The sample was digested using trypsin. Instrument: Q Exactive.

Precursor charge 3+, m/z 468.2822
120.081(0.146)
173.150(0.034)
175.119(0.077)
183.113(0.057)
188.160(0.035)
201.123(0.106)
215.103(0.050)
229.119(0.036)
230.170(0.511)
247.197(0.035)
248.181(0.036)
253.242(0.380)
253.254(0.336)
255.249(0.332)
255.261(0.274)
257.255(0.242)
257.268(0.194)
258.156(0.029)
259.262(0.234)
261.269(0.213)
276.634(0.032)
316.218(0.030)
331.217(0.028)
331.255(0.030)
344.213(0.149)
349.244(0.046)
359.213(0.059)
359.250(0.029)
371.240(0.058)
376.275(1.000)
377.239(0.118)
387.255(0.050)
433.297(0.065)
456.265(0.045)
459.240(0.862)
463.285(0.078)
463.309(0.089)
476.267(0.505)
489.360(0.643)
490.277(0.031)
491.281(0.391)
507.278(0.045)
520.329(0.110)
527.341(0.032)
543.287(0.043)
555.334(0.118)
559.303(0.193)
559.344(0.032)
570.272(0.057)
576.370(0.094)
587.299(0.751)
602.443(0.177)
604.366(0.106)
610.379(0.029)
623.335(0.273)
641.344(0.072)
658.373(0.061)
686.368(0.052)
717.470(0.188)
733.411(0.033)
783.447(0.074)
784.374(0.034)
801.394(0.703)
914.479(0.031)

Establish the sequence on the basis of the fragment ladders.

The 3+ precursor ion, m/z 468.2822, has neutral mass 1401.825 Da.

y series, C-terminal end first, starting from the mass of water plus a proton (19.018):
y1 376.275: +357.257 = K(+229.16)
y2 489.360: +113.085 = L/I
y3 602.443: +113.083 = L/I
y4 717.470: +115.027 = D
MH+ minus the last y ion: 685.36 = unidentified residues

b series, read from the N-terminus, beginning at a proton (1.007):
b1 344.213: +343.206 = N with the terminal +229.16
b2 459.240: +115.027 = D
b3 587.299: +128.059 = Q
b4 686.368: +99.069 = V
b5 801.394: +115.026 = D
b6 914.479: +113.085 = L/I
How far from the last b ion to MH+ minus water? 470.34 = possibly K(+229.16) + L/I (order not shown)

Matched to (tmt)-NDQVDLLK(tmt), 1401.823 Da calc. Telling L from I takes more than these masses.

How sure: 0.99
Peaks accounted for: y1 376.275 | b2 459.240 | b3 587.299 | b5 801.394 | y2 489.360 | intact tag 230.170 | a3 559.303 | y4 717.470 | y3 602.443 | b1 344.213 | int. DL-CO 201.123 | a4 658.373 | b3-NH3 570.272 | b4 686.368 | int. VD 215.103 | int. DL 229.119 | b5-NH3 784.374 | b6 914.479 | a1 316.218 | y1-NH3 359.250